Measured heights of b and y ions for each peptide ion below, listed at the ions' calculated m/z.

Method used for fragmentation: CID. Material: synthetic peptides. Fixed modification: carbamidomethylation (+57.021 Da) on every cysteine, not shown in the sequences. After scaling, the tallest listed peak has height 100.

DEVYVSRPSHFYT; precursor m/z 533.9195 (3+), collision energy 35
245.077 38 b2
283.129 1 y2
344.145 16 b3
425.209 6 b7^2
454.225 3 y7^2
473.735 1 b8^2
497.741 17 y8^2
507.209 5 b4
517.251 1 b9^2
547.275 15 y9^2
606.277 3 b5
628.807 82 y10^2
659.315 3 b11^2
678.341 100 y11^2
693.309 1 b6
740.846 12 b12^2
751.341 13 y6

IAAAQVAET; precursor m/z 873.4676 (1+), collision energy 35
327.203 2 b4
455.261 8 b5
547.272 4 y5
554.330 33 b6
618.309 3 y6
625.367 34 b7
689.346 3 y7
754.409 100 b8

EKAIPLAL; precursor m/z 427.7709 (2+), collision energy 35
132.102 8 y1
203.139 8 y2
258.145 3 b2
362.224 14 b7^2
413.276 100 y4
442.266 30 b4
652.403 7 b6
723.440 19 b7

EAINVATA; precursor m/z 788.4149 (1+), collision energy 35
428.214 5 b4
475.251 15 y5
527.282 71 b5
588.335 7 y6
598.320 75 b6
699.367 100 b7

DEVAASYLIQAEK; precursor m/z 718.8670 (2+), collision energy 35
245.077 25 b2
276.155 7 y2
344.145 36 b3
347.193 36 y3
415.182 27 b4
475.251 65 y4
476.261 13 y8^2
486.219 30 b5
573.251 26 b6
588.335 69 y5
596.832 19 y11^2
661.354 2 y12^2
701.419 72 y6
736.315 8 b7
849.399 43 b8
864.483 56 y7
951.515 100 y8
962.483 58 b9
1022.552 62 y9
1090.542 29 b10
1093.589 70 y10
1161.579 15 b11
1192.657 11 y11
1290.621 31 b12

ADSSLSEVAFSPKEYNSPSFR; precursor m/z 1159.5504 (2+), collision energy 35
474.219 2 b5
506.272 9 y4
593.304 8 y5
612.804 3 y10^2
656.320 3 y11^2
690.294 4 b7
707.347 7 y6
765.373 2 y13^2
789.362 5 b8
806.380 3 b15^2
814.907 9 y14^2
860.400 5 b9
870.410 27 y7
879.428 4 y15^2
922.944 11 y16^2
979.486 8 y17^2
999.453 17 y8
1007.468 6 b10
1023.002 6 y18^2
1066.518 79 y19^2
1072.495 2 b20^2
1094.500 9 b11
1124.032 3 y20^2
1127.548 45 y9
1224.601 99 y10
1311.633 100 y11
1448.690 10 b14
1458.701 65 y12
1529.738 84 y13
1611.754 5 b15
1628.807 27 y14
1725.797 7 b16
1757.849 7 y15
1812.829 6 b17
1844.881 10 y16
1957.965 1 y17

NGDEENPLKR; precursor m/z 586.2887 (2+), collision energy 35
172.072 6 b2
175.119 15 y1
287.099 15 b3
303.214 14 y2
314.200 4 y5^2
378.722 7 y6^2
416.298 21 y3
443.243 82 y7^2
500.757 65 y8^2
513.351 88 y4
529.267 100 y9^2
545.184 15 b5
627.394 81 y5
659.227 12 b6
756.436 71 y6
869.364 11 b8
885.479 50 y7
997.458 11 b9
1000.506 10 y8
1057.527 3 y9

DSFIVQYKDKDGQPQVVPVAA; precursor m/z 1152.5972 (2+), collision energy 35
350.135 8 b3
357.213 14 y4
456.282 9 y5
463.219 18 b4
562.287 14 b5
612.817 1 b10^2
690.346 7 b6
726.396 3 y14^2
762.870 2 b13^2
780.461 38 y8
807.928 1 y15^2
853.409 20 b7
871.957 2 y16^2
875.426 4 b15^2
908.520 2 y9
921.491 5 y17^2
924.960 16 b16^2
965.541 41 y10
974.494 61 b17^2
978.033 3 y18^2
981.504 3 b8
1023.021 6 b18^2
1051.568 4 y19^2
1072.555 15 b19^2
1080.568 4 y11
1095.084 59 y20^2
1096.531 39 b9
1108.073 38 b20^2
1208.663 17 y12
1224.626 14 b10
1323.690 19 y13
1339.653 37 b11
1396.674 7 b12
1451.785 13 y14
1524.733 100 b13
1614.849 11 y15
1621.786 3 b14
1742.907 3 y16
1749.844 5 b15
1841.976 3 y17
1848.913 20 b16
1947.981 56 b17

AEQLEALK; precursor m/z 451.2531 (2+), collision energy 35
147.113 4 y1
201.087 54 b2
260.197 3 y2
329.146 9 b3
331.234 7 y3
351.213 19 y6^2
415.735 6 y7^2
442.230 100 b4
460.277 9 y4
571.272 4 b5
573.361 19 y5
642.309 3 b6
701.419 59 y6
755.393 8 b7

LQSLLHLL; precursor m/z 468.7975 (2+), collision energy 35
242.150 39 b2
245.186 5 y2
329.182 5 b3
346.708 2 b6^2
382.245 10 y3
403.250 21 b7^2
412.255 20 y7^2
442.266 3 b4
495.329 7 y4
555.350 3 b5
608.413 7 y5
692.409 6 b6
695.445 100 y6
805.493 4 b7
823.504 6 y7

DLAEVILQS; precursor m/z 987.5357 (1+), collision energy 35
429.198 3 b4
460.277 3 y4
528.266 21 b5
559.345 1 y5
641.350 61 b6
688.388 2 y6
754.435 100 b7
882.493 69 b8

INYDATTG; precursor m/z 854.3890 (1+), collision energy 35
278.135 7 y3
391.198 2 b3
464.199 29 y5
506.225 18 b4
577.262 64 b5
627.262 29 y6
678.309 95 b6
741.305 4 y7
779.357 100 b7